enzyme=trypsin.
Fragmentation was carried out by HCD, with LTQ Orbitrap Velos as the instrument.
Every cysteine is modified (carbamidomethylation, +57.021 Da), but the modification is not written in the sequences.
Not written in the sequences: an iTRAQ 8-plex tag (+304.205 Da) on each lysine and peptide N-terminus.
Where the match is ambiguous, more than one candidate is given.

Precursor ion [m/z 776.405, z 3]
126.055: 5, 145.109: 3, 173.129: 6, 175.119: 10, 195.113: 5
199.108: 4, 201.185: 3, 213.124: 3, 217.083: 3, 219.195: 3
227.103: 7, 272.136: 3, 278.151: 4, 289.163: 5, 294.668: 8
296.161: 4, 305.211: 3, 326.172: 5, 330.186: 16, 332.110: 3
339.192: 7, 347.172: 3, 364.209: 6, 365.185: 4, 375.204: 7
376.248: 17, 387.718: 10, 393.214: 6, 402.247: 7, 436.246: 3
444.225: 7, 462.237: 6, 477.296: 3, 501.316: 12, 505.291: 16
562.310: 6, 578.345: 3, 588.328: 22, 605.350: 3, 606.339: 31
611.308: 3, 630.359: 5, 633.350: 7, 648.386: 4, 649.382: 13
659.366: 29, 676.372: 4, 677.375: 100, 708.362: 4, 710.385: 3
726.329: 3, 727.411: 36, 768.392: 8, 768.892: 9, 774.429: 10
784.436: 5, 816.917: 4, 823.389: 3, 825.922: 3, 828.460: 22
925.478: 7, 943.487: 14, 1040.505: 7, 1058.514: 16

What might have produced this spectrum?
AETAPPPTSIDDTPEVLNR
Reliability: 0.99

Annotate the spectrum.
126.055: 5 [?], 145.109: 3 [?], 173.129: 6 [?], 175.119: 10 [y1], 195.113: 5 [internal PP]
199.108: 4 [internal PT], 201.185: 3 [?], 213.124: 3 [?], 217.083: 3 [internal DT], 219.195: 3 [?]
227.103: 7 [internal PE], 272.136: 3 [y2-NH3], 278.151: 4 [internal PPT-H2O], 289.163: 5 [y2], 294.668: 8 [?]
296.161: 4 [internal PPT], 305.211: 3 [intact tag], 326.172: 5 [internal PEV], 330.186: 16 [?], 332.110: 3 [internal DDT]
339.192: 7 [?], 347.172: 3 [?], 364.209: 6 [y6^2], 365.185: 4 [?], 375.204: 7 [?]
376.248: 17 [b1], 387.718: 10 [?], 393.214: 6 [internal PPPT], 402.247: 7 [y3], 436.246: 3 [?]
444.225: 7 [?], 462.237: 6 [?], 477.296: 3 [a2], 501.316: 12 [y4], 505.291: 16 [b2]
562.310: 6 [?], 578.345: 3 [a3], 588.328: 22 [b3-H2O], 605.350: 3 [?], 606.339: 31 [b3]
611.308: 3 [internal PPTSID], 630.359: 5 [y5], 633.350: 7 [?], 648.386: 4 [?], 649.382: 13 [a4]
659.366: 29 [b4-H2O], 676.372: 4 [?], 677.375: 100 [b4], 708.362: 4 [?], 710.385: 3 [y6-NH3]
726.329: 3 [?], 727.411: 36 [y6], 768.392: 8 [y14-H2O^2], 768.892: 9 [y14-H2O^2 isotope], 774.429: 10 [b5]
784.436: 5 [?], 816.917: 4 [y15-H2O^2], 823.389: 3 [?], 825.922: 3 [y15^2], 828.460: 22 [y7]
925.478: 7 [y8-H2O], 943.487: 14 [y8], 1040.505: 7 [y9-H2O], 1058.514: 16 [y9]

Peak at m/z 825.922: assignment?
Ion: y15^2. m/z: 825.922. Corresponds to the last 15 residues (PPPTSIDDTPEVLNR), charge 2+.

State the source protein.
Phosphatidate cytidylyltransferase 2 (Cds2, Q91XU8, Rattus norvegicus), residues 38 to 56.

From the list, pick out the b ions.
b1, b2, b3, b4 and b5.

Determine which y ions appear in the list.
y1, y2, y3, y4, y5, y6, y7, y8, y9 and y15.